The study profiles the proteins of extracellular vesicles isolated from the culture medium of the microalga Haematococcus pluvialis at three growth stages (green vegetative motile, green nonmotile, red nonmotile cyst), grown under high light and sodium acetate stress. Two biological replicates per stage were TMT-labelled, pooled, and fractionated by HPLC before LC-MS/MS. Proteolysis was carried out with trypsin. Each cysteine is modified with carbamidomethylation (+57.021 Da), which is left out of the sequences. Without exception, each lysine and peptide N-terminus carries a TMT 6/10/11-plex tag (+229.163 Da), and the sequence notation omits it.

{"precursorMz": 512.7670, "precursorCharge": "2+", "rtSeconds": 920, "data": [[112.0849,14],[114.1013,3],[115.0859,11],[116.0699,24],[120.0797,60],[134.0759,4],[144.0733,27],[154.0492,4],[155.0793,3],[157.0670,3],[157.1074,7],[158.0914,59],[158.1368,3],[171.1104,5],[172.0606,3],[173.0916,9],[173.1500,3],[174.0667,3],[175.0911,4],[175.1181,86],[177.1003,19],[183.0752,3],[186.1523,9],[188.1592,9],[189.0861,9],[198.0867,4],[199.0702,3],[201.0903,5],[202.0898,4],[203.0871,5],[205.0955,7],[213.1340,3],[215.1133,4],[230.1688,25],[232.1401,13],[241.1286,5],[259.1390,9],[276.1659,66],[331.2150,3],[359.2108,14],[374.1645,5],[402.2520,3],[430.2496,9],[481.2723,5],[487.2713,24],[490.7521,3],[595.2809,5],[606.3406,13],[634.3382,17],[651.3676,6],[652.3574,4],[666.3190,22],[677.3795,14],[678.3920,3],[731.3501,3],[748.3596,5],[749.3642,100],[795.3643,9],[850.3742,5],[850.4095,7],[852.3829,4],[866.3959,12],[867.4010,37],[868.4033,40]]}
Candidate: EAGFDTR
Estimated confidence: confident
Error: +0.6 ppm
Matched intensity: 62%
Residues whose order the peaks leave open: none
Peak assignments: 120.0797 = imm(F), 157.1074 = y(1)-H2O, 158.0914 = y(1)-NH3, 175.1181 = y(1), 177.1003 = int(GF-CO), 205.0955 = int(GF), 230.1688 = cleaved tag, 259.1390 = y(2)-NH3, 276.1659 = y(2), 331.2150 = a(1), 359.2108 = b(1), 374.1645 = y(3)-NH3, 402.2520 = a(2), 430.2496 = b(2), 487.2713 = b(3), 595.2809 = y(5), 606.3406 = a(4), 634.3382 = b(4), 666.3190 = y(6), 731.3501 = b(5)-H2O, 749.3642 = b(5), 850.4095 = b(6)